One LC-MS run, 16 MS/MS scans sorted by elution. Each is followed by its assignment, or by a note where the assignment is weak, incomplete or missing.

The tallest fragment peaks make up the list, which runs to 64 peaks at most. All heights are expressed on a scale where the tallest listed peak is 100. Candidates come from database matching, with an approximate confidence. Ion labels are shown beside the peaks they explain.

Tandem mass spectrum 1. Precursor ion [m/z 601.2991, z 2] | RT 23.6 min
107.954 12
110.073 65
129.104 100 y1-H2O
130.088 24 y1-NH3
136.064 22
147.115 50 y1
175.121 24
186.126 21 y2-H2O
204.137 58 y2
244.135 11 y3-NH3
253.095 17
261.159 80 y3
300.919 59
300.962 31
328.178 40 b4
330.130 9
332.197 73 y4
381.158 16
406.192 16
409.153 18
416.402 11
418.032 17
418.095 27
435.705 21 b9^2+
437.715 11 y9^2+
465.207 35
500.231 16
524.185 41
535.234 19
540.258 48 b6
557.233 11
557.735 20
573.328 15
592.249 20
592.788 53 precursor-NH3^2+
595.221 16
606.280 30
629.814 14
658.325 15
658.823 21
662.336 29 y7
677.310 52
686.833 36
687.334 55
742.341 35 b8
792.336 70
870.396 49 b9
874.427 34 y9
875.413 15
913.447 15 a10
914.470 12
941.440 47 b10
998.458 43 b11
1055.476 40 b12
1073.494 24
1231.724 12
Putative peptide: GGGRPDMAQAGGK (0.99)
Molecular formula: C47H80N18O17S

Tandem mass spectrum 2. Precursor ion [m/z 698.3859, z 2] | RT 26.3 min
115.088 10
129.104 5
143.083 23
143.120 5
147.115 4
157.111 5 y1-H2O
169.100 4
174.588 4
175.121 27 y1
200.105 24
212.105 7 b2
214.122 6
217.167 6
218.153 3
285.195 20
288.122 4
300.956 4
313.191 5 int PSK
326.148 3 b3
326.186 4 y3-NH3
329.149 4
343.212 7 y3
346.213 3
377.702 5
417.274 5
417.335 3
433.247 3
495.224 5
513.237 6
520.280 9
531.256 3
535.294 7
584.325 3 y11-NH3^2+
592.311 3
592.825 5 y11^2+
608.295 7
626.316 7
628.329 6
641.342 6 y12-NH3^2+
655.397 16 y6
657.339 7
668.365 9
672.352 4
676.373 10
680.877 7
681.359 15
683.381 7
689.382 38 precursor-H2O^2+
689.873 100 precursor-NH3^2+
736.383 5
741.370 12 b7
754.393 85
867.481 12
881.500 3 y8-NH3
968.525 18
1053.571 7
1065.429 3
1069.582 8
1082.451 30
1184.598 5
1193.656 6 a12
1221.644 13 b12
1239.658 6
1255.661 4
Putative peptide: PNNTASRPSKPAR (0.60)

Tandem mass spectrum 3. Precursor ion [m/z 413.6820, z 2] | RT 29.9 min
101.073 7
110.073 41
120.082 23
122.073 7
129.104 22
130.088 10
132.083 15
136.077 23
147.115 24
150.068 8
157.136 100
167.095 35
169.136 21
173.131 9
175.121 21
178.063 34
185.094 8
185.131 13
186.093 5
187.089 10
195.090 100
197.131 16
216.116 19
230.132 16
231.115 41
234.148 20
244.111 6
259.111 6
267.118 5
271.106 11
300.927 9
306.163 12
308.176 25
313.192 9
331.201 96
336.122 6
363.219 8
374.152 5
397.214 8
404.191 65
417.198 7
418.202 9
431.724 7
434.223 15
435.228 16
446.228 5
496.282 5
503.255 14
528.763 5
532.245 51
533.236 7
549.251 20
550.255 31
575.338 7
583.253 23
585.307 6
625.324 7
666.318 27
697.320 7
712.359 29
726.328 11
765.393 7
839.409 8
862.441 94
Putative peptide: none found

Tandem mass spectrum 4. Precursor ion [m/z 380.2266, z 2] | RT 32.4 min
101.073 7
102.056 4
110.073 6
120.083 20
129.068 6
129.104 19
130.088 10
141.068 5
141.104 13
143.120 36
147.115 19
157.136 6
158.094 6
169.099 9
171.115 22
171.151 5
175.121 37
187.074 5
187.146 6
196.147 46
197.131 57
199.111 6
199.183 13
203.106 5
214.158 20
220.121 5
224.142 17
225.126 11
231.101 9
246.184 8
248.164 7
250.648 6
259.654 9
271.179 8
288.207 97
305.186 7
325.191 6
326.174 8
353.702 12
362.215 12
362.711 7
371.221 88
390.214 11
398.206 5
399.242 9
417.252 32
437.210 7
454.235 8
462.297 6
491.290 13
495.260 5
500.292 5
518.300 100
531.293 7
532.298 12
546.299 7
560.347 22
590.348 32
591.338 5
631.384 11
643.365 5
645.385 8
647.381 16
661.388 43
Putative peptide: unassigned

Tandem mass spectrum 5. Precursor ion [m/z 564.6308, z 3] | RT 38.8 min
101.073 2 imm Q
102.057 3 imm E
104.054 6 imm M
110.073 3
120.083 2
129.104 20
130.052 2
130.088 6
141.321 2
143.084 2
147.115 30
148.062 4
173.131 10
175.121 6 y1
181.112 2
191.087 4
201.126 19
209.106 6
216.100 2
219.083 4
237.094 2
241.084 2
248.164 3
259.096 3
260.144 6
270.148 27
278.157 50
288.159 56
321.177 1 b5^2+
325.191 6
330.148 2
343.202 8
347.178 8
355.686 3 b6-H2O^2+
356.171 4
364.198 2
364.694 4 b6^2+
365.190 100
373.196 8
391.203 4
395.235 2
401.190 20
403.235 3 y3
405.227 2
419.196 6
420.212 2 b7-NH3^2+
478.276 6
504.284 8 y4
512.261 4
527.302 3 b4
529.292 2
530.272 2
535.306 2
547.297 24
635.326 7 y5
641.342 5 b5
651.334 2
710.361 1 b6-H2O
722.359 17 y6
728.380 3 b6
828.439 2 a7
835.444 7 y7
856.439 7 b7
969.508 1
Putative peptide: LREQNSQLSMTLDR at M+1 (0.99)
Molecular formula: C68H119N23O25S
From protein: Septation ring formation regulator EzrA (ezrA, A0A9Q3SX19)
Position in protein: 322-335

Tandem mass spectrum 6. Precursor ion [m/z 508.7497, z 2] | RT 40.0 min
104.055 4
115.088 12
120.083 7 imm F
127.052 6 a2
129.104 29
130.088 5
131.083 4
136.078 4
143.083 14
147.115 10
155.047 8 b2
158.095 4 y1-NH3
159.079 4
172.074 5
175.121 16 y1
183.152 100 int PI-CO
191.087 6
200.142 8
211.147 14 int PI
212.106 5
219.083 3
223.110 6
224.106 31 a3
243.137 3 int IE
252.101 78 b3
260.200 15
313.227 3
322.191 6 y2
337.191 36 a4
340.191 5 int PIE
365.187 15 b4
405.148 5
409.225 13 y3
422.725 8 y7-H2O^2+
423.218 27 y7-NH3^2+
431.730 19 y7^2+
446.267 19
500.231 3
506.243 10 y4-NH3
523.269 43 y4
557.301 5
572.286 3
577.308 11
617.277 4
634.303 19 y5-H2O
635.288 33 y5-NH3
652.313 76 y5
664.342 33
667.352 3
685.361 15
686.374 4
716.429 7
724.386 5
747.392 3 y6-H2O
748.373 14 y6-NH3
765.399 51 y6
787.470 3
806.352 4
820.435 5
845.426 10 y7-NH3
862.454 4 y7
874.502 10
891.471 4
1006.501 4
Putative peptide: GN[Ammonia-loss]PIENSFR (0.70)

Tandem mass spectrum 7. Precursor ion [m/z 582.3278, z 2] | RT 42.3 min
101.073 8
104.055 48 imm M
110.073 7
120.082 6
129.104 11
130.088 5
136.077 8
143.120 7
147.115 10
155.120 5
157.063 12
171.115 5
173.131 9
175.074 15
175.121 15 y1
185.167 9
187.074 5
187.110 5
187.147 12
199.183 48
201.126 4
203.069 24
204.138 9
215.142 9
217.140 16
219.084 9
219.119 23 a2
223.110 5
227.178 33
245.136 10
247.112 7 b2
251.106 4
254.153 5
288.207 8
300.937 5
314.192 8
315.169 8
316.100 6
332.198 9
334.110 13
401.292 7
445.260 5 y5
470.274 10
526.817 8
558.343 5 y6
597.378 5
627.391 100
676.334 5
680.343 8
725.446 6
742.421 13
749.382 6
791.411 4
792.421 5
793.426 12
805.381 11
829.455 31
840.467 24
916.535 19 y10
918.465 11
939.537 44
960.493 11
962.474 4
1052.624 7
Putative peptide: M[Oxidation]VSGTLLAAAGR at M+1 (0.45)

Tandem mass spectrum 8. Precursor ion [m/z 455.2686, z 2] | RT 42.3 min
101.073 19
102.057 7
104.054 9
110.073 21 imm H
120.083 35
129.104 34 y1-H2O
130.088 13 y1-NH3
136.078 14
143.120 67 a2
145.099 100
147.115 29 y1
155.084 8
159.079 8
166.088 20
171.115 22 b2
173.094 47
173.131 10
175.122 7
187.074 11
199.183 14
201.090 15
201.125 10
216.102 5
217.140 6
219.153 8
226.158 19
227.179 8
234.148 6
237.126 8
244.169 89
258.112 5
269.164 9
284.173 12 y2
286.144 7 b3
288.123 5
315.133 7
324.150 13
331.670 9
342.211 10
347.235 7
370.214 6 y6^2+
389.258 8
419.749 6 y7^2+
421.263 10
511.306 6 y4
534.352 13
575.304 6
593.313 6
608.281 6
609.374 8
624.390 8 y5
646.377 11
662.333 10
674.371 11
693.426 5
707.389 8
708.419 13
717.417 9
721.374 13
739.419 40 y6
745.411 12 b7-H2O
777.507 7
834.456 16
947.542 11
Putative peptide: AVDLNLHK (0.99)
Molecular formula: C40H68N12O12

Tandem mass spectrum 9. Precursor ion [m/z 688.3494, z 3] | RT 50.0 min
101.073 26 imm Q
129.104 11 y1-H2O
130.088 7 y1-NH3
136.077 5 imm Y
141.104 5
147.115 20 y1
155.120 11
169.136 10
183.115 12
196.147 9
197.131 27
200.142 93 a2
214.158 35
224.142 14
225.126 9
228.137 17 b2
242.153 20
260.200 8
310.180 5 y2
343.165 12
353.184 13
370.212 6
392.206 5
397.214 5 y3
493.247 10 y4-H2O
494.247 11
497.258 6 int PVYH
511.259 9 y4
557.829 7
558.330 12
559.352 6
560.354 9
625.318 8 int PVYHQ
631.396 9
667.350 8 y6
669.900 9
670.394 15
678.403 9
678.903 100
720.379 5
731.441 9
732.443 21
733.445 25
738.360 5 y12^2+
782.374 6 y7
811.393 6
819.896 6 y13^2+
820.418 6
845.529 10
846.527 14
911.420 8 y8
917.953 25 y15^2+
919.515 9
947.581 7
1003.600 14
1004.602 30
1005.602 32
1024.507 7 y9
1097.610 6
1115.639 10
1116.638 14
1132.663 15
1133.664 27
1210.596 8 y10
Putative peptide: NIPVYHQWLEDGVNSYK at M+1 (0.99)
Molecular formula: C95H136N24O28
From protein: Glycosyltransferase (C122C_0975, A0A9Q3XUG3)
Position in protein: 267-283

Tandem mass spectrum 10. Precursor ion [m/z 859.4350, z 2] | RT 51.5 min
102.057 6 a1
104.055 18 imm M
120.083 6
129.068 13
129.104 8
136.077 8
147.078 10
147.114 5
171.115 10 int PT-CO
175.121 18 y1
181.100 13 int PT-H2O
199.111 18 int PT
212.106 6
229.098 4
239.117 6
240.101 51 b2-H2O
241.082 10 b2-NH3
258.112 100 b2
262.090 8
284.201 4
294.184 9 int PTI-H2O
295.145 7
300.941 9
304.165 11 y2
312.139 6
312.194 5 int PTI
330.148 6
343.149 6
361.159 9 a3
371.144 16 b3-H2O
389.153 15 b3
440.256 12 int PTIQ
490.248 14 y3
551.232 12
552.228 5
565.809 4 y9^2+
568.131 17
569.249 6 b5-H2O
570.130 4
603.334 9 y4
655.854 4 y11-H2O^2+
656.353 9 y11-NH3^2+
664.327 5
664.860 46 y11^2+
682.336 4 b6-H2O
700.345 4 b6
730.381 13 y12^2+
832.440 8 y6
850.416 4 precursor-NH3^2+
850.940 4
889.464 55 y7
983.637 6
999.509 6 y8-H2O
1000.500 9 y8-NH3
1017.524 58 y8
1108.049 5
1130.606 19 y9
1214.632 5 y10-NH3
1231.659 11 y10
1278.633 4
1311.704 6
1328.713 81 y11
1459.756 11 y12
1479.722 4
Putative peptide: EQMPTIQGTQLWER at M+1 (0.99)
Molecular formula: C74H117N21O24S

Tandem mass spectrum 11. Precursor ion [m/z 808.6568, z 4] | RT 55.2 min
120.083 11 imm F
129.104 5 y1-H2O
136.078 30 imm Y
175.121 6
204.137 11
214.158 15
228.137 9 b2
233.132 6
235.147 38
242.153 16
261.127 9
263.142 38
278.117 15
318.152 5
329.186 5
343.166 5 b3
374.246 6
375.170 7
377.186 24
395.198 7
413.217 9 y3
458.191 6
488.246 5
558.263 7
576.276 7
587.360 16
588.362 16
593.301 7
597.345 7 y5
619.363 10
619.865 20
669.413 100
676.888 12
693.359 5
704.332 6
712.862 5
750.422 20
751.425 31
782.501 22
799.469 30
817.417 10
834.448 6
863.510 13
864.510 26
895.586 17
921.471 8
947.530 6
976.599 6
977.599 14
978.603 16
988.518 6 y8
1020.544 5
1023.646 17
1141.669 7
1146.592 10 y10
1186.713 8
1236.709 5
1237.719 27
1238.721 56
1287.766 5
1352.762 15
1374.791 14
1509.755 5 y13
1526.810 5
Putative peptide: INDEVLFDKYAGQEVSFEGTDYLALHEK at M+1 (0.60)

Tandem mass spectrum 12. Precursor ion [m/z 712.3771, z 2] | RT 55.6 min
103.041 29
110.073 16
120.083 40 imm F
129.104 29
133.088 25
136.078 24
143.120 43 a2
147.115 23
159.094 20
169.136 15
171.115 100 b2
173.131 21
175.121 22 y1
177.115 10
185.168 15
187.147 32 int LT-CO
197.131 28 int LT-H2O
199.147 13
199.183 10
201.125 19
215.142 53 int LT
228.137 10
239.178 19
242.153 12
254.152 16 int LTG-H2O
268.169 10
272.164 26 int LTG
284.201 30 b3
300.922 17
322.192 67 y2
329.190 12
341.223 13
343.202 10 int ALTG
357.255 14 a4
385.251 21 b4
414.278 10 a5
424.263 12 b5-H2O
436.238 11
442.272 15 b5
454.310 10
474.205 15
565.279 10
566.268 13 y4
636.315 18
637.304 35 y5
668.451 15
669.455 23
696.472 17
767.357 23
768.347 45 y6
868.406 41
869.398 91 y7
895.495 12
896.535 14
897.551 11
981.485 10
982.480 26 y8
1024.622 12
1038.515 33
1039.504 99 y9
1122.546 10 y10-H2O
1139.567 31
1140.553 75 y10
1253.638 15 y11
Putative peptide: VALTGLTMAEN[Deamidated]FR (0.80)

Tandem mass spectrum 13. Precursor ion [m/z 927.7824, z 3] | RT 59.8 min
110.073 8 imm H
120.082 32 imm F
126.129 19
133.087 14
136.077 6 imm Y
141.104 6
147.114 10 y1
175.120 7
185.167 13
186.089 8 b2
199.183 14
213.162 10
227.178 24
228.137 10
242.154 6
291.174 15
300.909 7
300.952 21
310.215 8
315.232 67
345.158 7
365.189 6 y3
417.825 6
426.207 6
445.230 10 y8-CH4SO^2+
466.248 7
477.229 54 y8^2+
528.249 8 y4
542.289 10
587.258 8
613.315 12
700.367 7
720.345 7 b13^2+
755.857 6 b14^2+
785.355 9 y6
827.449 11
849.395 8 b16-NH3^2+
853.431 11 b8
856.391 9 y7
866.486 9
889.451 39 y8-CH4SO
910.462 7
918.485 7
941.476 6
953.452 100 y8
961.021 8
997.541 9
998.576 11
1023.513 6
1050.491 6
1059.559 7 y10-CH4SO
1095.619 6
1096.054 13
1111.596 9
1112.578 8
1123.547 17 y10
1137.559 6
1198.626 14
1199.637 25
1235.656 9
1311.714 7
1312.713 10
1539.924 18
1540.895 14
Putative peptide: ANGFNVLHPMGWDAFGLPAEQYAM[Oxidation]K at M+1 (0.90)
Molecular formula: C127H182N32O35S2

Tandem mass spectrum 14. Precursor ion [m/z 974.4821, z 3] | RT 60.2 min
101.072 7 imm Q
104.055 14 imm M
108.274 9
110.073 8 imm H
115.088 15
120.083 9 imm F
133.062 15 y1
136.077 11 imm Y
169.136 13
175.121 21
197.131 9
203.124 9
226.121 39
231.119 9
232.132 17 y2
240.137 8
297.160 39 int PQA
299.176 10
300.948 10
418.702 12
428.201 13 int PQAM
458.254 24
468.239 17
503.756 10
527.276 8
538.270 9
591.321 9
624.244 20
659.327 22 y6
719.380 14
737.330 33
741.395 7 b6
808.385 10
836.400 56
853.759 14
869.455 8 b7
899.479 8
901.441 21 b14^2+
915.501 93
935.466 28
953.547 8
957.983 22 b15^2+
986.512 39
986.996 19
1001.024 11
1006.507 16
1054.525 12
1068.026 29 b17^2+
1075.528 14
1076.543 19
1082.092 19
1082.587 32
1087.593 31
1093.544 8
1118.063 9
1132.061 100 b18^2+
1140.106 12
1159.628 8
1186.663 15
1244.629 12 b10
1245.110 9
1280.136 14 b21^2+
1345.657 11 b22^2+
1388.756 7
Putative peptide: RDENLLQFVEQYHELGYQPQAMVN (0.90)
Molecular formula: C129H193N35O41S

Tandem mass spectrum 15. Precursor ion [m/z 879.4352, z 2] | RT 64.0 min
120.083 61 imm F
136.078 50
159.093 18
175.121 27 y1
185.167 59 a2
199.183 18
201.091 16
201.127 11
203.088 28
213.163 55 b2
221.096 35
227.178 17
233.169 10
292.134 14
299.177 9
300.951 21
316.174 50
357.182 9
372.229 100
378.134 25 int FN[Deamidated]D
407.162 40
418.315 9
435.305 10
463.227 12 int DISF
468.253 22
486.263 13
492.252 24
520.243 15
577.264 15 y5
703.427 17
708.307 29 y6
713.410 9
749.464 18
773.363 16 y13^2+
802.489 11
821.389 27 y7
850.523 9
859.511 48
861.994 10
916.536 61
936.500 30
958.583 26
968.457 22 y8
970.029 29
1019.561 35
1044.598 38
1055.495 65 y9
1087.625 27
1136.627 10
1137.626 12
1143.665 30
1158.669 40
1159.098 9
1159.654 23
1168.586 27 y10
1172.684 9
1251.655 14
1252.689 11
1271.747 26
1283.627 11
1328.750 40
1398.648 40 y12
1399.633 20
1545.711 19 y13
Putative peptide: VLFN[Deamidated]DISFLMTEGDR (0.99)
Molecular formula: C78H120N18O26S

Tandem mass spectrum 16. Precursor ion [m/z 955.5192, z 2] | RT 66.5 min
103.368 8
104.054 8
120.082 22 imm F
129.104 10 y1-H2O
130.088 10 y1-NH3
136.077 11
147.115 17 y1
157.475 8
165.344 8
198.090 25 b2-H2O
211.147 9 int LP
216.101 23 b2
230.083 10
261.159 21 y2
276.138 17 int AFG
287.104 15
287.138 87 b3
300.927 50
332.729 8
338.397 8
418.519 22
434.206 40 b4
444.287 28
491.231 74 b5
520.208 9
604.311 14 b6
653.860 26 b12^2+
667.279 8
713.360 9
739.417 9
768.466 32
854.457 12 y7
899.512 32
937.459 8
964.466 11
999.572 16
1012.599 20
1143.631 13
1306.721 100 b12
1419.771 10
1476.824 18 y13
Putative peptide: [Carbamyl]-TAAFGLPILEHIDLDNK (0.90)
Molecular formula: C86H136N22O27

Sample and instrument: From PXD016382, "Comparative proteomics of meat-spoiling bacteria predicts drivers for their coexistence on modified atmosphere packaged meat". Sample conditions: material: bacterial cells; medium: meat simulation medium; time: exponential growth phase. Digestion enzyme: trypsin. Acquired on Q Exactive HF-X with HCD.